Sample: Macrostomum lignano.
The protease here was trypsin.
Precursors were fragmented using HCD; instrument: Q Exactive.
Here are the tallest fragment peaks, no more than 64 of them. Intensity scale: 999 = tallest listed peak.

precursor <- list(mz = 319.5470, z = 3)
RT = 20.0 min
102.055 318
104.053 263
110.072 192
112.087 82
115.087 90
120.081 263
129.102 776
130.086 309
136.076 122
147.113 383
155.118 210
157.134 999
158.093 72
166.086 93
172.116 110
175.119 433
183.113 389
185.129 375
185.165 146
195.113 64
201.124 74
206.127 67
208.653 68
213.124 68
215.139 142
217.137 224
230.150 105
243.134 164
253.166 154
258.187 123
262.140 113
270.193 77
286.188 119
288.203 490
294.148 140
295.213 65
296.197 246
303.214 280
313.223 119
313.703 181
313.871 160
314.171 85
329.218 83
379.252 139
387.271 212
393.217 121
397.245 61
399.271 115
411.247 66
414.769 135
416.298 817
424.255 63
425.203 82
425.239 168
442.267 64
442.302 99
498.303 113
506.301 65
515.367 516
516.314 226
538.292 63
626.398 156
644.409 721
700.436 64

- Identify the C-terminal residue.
  The residue is lysine (K).

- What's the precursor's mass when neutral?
  The m/z less the proton mass (1.00728), all multiplied by 3, is 955.619 Da.

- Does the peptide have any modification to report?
  No reportable modification.

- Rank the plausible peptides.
  * KALEVLRK (confidence 99%)

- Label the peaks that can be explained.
  y1 147.11; y2 303.21; y3 416.30; y3^2 208.65; y4 515.37; y4^2 258.19; y5 644.41; y6^2 379.25; y7^2 414.77; b3 313.22; b4 442.27; y1-H2O 129.10; y1-NH3 130.09; y2-NH3 286.19; y3-NH3 399.27; y5-H2O 626.40; y5-H2O^2 313.70; b2-NH3 183.11; b3-H2O 295.21; b3-NH3 296.20; b4-H2O 424.26; b4-NH3 425.24; b4-NH3^2 213.12; p-NH3^3 313.87; internal AL-CO 157.13; internal AL 185.13; internal LE-CO 215.14; internal LE 243.13; internal LR 270.19; internal ALE 314.17; internal EVLR 498.30; imm. E 102.06; imm. R-NH3 112.09

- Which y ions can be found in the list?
  y1, y2, y3, y4, y5, y6 and y7.

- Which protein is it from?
  alkaline phosphatase (A0A1I8IPA2), residues 368 to 375 (shared; other genes: 4).

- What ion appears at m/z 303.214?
  Ion: y2. m/z: 303.214. Corresponds to the last 2 residues (RK), charge 1+.

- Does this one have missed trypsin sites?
  Number missed: 2, directly after K1 and R7.